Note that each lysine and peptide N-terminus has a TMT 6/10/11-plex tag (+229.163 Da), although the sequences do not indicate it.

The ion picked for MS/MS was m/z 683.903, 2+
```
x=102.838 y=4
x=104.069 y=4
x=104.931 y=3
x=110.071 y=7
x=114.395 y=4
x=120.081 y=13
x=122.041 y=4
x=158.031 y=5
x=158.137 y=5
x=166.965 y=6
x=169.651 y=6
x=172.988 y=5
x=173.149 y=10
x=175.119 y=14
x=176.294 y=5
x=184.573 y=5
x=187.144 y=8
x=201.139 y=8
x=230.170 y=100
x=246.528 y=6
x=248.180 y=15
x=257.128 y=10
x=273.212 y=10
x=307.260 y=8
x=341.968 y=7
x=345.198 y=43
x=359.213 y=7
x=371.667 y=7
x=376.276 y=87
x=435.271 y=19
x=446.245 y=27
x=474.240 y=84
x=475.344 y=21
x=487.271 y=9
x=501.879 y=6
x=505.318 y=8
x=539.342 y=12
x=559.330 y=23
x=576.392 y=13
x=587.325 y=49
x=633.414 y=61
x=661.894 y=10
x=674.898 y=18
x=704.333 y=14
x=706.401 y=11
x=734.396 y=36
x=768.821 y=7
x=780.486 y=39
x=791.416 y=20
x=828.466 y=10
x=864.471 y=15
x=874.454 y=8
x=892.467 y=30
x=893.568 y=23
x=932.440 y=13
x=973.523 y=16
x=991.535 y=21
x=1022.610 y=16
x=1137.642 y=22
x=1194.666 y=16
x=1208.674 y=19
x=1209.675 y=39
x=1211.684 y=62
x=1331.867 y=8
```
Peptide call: DELFGTVK
How sure: 99%
Matched intensity: 63% | Backbone bonds with an ion: 7 of 7
Fragment ions: y1 at 376.276 | y2 at 475.344 | y3 at 576.392 | y4 at 633.414 | y5 at 780.486 | y6 at 893.568 | y7 at 1022.610 | b1 at 345.198 | b2 at 474.240 | b3 at 587.325 | b4 at 734.396 | b5 at 791.416 | b6 at 892.467 | b7 at 991.535 | b6-H2O at 874.454 | b7-H2O at 973.523 | a2 at 446.245 | a3 at 559.330 | a4 at 706.401 | a6 at 864.471 | prec-H2O²⁺ at 674.898 | Imm-F at 120.081 | intact tag at 230.170

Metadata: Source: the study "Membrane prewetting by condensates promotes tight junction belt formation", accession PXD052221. The specimen is from Canis lupus familiaris. Conditions of this sample: strain: MDCK-II. Enzyme used for proteolysis: trypsin. The spectra were recorded on Orbitrap Fusion Lumos.